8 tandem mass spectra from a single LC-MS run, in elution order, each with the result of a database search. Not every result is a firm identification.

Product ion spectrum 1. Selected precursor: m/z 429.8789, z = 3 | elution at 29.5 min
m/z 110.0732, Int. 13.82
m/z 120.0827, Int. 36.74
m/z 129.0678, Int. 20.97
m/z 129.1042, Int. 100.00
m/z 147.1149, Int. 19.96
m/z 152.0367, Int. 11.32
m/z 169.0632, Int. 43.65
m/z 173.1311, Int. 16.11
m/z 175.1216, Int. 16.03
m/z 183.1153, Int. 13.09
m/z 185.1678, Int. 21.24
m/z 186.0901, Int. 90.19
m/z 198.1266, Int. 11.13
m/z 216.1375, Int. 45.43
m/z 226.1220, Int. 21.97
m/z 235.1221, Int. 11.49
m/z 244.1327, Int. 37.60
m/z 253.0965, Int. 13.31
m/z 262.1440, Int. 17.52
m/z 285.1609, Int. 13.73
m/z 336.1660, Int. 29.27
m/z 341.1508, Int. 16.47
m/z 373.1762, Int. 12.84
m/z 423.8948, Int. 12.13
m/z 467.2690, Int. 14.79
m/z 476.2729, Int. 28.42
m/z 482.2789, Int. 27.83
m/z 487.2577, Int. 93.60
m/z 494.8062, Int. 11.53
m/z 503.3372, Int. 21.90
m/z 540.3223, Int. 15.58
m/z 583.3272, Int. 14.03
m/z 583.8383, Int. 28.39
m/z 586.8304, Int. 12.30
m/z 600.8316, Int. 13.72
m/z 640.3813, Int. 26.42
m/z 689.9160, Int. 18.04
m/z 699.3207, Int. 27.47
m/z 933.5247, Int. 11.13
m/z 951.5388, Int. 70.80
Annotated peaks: 147.1149 = y1 +K | 262.1440 = y2 +D | 487.2577 = y4 +PQ | 244.1327 = y4 2+ | 699.3207 = b6 | 129.1042 = y1-H2O | 373.1762 = y3-NH3 | 341.1508 = int(PQD) | 110.0732 = Imm-H | 120.0827 = Imm-F
Putative peptide: LDHEGFTPQDK via the M+1 peak
Estimated probability: 0.85
Alternative assignments: none of these 0.15
Protein's organism: Carnobacterium divergens
Residues the ladder does not order: L1-F6, P8-Q9

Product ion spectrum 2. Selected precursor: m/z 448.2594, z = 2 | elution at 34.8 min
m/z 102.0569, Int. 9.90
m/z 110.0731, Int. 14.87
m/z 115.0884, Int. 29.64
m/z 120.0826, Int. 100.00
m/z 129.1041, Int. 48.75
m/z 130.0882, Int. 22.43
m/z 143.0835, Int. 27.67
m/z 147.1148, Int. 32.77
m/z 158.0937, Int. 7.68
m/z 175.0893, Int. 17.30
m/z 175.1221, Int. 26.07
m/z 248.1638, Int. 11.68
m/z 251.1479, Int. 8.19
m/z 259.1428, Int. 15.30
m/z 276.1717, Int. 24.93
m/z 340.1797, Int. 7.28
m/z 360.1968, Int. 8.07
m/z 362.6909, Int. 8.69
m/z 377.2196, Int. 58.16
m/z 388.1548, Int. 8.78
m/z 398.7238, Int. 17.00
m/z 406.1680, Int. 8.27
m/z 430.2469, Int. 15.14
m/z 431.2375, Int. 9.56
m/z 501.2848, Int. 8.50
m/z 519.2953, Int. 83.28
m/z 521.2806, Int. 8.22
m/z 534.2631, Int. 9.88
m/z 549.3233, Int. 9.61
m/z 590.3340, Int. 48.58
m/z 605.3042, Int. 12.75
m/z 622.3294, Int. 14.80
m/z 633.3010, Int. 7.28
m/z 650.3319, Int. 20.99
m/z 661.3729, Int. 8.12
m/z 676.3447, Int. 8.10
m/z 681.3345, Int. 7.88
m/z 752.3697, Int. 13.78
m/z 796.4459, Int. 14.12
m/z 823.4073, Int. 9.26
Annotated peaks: 147.1148 = y1 +K | 796.4459 = y7 | 398.7238 = y7 2+ | 650.3319 = b6 | 130.0882 = y1-NH3 | 633.3010 = b6-NH3 | 129.1041 = a2 | 622.3294 = a6 | 110.0731 = Imm-H
Putative peptide: VGDHQLVK
Estimated probability: 0.30
Alternative assignments: none of these 0.70

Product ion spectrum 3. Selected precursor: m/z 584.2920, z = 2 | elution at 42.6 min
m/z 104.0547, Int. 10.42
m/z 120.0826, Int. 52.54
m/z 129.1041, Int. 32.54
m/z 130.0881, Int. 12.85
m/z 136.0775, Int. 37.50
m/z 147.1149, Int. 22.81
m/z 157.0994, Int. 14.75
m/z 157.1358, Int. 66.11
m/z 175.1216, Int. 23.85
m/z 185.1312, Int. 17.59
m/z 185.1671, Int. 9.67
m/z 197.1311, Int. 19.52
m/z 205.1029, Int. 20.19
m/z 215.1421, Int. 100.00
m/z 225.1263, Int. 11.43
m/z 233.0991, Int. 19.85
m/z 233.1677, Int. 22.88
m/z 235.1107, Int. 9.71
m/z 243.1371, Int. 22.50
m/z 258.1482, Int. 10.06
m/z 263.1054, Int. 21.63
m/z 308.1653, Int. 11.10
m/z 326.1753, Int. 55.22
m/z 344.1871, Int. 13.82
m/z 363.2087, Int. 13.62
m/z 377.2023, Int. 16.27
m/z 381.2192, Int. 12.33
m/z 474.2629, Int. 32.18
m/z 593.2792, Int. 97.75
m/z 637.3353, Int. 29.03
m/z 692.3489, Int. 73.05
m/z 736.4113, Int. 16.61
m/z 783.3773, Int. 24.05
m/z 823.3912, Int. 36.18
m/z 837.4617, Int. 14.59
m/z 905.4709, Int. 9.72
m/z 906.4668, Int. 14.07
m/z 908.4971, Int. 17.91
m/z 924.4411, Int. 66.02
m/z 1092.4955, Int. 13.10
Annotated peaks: 175.1216 = y1 +R | 377.2023 = y3 +MA | 593.2792 = y5 +SE | 692.3489 = y6 +V | 823.3912 = y7 +M | 924.4411 = y8 +T | 243.1371 = b2 +EI | 344.1871 = b3 +T | 225.1263 = b2-H2O | 326.1753 = b3-H2O | 215.1421 = a2 | 205.1029 = int(TM-CO) | 233.0991 = int(TM) | 104.0547 = Imm-M
Putative peptide: EITMVSEMAR via the M+1 peak
Estimated probability: 0.99
Residues the ladder does not order: E1-I2, S6-E7, M8-A9

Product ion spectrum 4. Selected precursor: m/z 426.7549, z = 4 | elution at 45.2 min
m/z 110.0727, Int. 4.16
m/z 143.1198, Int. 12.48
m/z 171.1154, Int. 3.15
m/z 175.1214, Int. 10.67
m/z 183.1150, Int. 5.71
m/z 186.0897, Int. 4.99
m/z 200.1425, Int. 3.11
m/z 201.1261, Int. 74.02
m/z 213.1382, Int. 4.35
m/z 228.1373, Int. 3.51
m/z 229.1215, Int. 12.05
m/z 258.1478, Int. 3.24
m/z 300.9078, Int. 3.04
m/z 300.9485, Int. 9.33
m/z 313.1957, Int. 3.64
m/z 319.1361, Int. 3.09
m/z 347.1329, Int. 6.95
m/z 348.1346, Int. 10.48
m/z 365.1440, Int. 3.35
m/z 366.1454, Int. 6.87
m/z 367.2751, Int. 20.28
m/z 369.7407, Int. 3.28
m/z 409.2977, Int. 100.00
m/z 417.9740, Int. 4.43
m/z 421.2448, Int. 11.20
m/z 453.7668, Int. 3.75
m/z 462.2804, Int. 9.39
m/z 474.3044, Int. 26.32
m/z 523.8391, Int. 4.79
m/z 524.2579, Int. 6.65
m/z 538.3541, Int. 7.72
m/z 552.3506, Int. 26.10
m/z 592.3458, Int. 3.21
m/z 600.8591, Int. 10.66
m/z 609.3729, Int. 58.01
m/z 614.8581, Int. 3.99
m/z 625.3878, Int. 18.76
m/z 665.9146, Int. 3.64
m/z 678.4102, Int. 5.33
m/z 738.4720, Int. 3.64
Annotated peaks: 175.1214 = y1 +R | 678.4102 = y6 | 474.3044 = y8 2+ +IR | 523.8391 = y9 2+ +V | 552.3506 = y10 2+ +G | 609.3729 = y11 2+ +N | 665.9146 = y12 2+ +I | 229.1215 = b2 +DL | 600.8591 = y11-NH3 2+ | 201.1261 = a2 | 143.1198 = int(GI-CO) | 171.1154 = int(GI) | 200.1425 = int(IN-CO) | 228.1373 = int(IN) | 258.1478 = int(LSG) | 110.0727 = Imm-H
Putative peptide: DLSGINGVIRPGIVHR via the M+1 peak
Estimated probability: 0.99
Residues the ladder does not order: D1-L2, S3-G4, I9-R10, P11-H15

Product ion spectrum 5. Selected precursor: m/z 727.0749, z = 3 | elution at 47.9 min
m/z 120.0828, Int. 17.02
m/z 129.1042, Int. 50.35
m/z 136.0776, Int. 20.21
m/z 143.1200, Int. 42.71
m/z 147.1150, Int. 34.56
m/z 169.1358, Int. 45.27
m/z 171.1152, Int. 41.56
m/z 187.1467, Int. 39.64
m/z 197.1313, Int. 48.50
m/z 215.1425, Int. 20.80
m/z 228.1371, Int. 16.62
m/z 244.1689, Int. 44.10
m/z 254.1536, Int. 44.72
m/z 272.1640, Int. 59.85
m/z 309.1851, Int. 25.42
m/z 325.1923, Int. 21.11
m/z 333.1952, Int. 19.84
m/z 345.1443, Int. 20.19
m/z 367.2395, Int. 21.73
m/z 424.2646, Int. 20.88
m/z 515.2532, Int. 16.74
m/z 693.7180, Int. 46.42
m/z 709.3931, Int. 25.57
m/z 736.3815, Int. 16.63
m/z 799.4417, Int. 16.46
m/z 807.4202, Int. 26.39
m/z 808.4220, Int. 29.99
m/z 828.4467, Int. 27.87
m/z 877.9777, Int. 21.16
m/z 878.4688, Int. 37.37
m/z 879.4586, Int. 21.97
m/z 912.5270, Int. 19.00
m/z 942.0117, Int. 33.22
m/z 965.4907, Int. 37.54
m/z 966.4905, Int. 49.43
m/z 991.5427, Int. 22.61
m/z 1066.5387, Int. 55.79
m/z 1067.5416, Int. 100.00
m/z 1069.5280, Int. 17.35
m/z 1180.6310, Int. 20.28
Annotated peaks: 147.1150 = y1 +K | 244.1689 = y2 +P | 799.4417 = y7 | 912.5270 = y8 +L | 828.4467 = y15 2+ | 877.9777 = y16 2+ +V | 942.0117 = y17 2+ +Q | 991.5427 = y18 2+ +V | 693.7180 = y19 3+ +P | 197.1313 = b2 +VP | 424.2646 = b4 +VQ | 129.1042 = y1-H2O | 169.1358 = a2 | 325.1923 = int(PVQ)
Putative peptide: VPVQVLDESGNKLDVNINPK via the M+1 peak
Estimated probability: 0.90
Residues the ladder does not order: L6-K12, D14-N18

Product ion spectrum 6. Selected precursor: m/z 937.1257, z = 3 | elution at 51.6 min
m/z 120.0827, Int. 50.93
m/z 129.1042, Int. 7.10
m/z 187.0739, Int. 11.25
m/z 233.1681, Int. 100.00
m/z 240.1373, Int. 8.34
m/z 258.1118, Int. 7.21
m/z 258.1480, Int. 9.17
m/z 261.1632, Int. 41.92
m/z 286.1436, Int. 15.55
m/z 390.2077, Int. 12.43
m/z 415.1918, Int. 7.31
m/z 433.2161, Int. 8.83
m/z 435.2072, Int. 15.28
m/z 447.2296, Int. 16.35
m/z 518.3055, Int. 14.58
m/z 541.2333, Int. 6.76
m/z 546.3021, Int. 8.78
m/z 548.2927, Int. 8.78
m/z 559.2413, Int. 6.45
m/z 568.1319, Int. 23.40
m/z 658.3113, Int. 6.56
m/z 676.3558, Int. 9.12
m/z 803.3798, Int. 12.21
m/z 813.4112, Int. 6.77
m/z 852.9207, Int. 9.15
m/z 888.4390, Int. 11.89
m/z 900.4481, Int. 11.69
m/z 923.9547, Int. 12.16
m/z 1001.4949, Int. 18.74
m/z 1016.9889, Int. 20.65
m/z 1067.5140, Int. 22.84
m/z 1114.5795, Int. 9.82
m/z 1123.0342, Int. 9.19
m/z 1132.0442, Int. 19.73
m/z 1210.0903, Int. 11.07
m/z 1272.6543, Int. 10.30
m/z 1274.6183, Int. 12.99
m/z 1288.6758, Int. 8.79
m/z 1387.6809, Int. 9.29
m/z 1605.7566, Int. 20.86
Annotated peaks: 435.2072 = y3 +C[+57.0215]QK | 548.2927 = y4 +L | 676.3558 = y5 +Q | 813.4112 = y6 +H | 900.4481 = y7 +S | 1001.4949 = y8 +T | 1114.5795 = y9 +L | 1272.6543 = y11 +SA | 1387.6809 = y12 +D | 1605.7566 = y14 +SM | 803.3798 = y14 2+ | 852.9207 = y15 2+ +V | 888.4390 = y16 2+ +A | 923.9547 = y17 2+ +A | 1016.9889 = y19 2+ +GE | 1067.5140 = y20 2+ +T | 1132.0442 = y21 2+ +E | 1210.0903 = y23 2+ +GV | 261.1632 = b2 +FI | 390.2077 = b3 +E | 447.2296 = b4 +G | 546.3021 = b5 +V | 129.1042 = y1-H2O | 258.1480 = y2-NH3 | 1123.0342 = y21-H2O 2+ | 233.1681 = a2 | 518.3055 = a5 | 187.0739 = int(EG) | 258.1118 = int(GEA) | 286.1436 = int(EGV) | 120.0827 = Imm-F
Putative peptide: FIEGVETGEAAVSMDSALTSHQLC[+57.0215]QK via the M+1 peak
Estimated probability: 0.99
Residues the ladder does not order: F1-I2, G8-E9, S13-M14, S16-A17, C24-K26

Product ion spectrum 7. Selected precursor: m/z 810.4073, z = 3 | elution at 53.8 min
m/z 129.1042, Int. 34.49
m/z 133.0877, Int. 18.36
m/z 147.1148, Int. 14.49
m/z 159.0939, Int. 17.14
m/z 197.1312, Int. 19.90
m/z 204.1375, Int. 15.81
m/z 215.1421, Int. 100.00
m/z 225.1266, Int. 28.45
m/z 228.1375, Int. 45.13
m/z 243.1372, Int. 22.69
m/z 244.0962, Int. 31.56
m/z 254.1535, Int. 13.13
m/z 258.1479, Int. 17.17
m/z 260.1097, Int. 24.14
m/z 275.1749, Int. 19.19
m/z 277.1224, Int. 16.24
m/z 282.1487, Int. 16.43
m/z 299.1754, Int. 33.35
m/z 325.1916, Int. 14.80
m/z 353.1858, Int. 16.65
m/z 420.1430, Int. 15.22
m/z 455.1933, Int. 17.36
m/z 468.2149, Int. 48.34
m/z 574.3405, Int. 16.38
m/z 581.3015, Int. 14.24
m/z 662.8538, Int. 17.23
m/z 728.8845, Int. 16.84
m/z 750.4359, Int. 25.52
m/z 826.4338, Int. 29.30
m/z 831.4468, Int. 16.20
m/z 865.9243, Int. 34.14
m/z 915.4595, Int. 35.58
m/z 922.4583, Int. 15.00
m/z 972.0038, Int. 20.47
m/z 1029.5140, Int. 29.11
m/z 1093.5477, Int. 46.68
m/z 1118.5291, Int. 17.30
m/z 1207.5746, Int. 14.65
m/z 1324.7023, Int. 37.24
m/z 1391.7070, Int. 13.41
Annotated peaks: 147.1148 = y1 +K | 275.1749 = y2 +Q | 574.3405 = y4 +WI | 831.4468 = y7 +AGE | 1118.5291 = y10 +DGD | 728.8845 = y13 2+ +PLK | 865.9243 = y15 2+ +C[+57.0215]N | 915.4595 = y16 2+ +V | 972.0038 = y17 2+ +L | 1029.5140 = y18 2+ +D | 1093.5477 = y20 2+ +GA | 243.1372 = b2 +EL | 129.1042 = y1-H2O | 258.1479 = y2-NH3 | 225.1266 = b2-H2O | 282.1487 = b3-H2O | 353.1858 = b4-H2O | 468.2149 = b5-H2O | 581.3015 = b6-H2O | 215.1421 = a2 | 244.0962 = int(GAD) | 260.1097 = int(VC[+57.0215]) | 325.1916 = int(NPL) | 159.0939 = Imm-W
Putative peptide: ELGADLVC[+57.0215]NPLKDGDAGEWIQK via the M+1 peak
Estimated probability: 0.99
Protein's organism: Carnobacterium divergens
Residues the ladder does not order: E1-L2, G3-A4, C8-N9, P10-K12, D13-D15, A16-E18, W19-I20

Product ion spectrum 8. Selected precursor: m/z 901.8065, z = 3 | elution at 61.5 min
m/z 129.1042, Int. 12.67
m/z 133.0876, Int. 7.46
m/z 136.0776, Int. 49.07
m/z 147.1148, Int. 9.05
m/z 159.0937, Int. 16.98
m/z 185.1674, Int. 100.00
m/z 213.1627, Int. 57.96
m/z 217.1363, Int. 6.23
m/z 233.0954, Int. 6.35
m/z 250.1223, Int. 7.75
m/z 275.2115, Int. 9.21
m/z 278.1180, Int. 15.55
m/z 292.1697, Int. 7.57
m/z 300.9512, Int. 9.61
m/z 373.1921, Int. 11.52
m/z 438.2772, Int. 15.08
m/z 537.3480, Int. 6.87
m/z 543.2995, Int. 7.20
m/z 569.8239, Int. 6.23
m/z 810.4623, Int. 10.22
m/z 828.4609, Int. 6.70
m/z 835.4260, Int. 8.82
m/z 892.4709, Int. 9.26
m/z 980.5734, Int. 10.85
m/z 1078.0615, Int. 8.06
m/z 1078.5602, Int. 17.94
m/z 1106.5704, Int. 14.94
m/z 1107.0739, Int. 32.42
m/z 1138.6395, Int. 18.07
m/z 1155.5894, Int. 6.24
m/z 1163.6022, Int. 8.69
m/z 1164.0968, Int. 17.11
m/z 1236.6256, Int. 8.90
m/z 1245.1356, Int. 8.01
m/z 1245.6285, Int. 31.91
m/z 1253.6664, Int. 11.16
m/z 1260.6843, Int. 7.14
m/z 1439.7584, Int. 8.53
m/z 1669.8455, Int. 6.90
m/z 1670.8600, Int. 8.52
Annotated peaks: 147.1148 = y1 +K | 275.2115 = y2 +K | 438.2772 = y3 +Y | 537.3480 = y4 +V | 810.4623 = y6 +SW | 980.5734 = y8 +GL | 1138.6395 = y10 +GT | 569.8239 = y10 2+ | 1253.6664 = y11 +D | 1439.7584 = y12 +W | 1669.8455 = y14 +TE | 835.4260 = y14 2+ | 1078.0615 = y18 2+ | 1106.5704 = y19 2+ +G | 1164.0968 = y20 2+ +N[+0.9840] | 213.1627 = b2 +LV | 129.1042 = y1-H2O | 1245.6285 = b11-H2O | 185.1674 = a2 | 292.1697 = int(YK) | 373.1921 = int(PFQ) | 136.0776 = Imm-Y | 159.0937 = Imm-W | 1078.5602 = y18 2+ iso1 | 1107.0739 = y19 2+ iso1 | 1670.8600 = y14 iso1
Putative peptide: LVYN[+0.9840]GPFQLTEWDGTGLSWVYKK via the M+1 peak
Estimated probability: 0.60
Alternative assignments: LVYNGPFQLTEWDGTGLSWVYKK via the M+2 peak 0.25
Deamidation and a 13C precursor both add about 1 Da.

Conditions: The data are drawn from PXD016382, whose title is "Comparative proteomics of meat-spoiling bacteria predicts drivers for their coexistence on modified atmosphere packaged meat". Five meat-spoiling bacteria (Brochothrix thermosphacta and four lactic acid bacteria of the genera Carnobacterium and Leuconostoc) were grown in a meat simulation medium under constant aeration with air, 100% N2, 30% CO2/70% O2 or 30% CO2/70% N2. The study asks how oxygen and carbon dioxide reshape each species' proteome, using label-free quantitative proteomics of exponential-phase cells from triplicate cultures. Recorded for this sample: material: bacterial cells; medium: meat simulation medium; time: exponential growth phase. Proteins were digested with trypsin. Instrument = Q Exactive HF-X; fragmentation = HCD.